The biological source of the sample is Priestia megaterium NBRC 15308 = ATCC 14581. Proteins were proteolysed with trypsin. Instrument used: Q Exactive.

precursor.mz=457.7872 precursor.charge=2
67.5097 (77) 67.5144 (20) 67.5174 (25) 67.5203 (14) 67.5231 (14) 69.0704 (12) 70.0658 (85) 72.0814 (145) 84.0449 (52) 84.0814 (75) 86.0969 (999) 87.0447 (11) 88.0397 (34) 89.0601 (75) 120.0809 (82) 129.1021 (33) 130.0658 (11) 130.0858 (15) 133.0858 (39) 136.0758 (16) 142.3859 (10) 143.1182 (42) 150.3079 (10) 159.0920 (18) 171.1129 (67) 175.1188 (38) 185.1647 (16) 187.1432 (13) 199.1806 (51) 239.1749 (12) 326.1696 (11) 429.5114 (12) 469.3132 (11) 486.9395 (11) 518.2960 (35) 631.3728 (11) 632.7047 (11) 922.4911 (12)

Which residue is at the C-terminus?
R (arginine).

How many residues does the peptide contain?
8 residues in total.

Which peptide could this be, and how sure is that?
LGLIETIR
Chance of being right: 95%

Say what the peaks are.
immonium L/I = 86.0969, b2+ = 171.1129, immonium E-H2O = 84.0449, a2+ = 143.1182, y1+ = 175.1188, y4+ = 518.2960, y5+ = 631.3728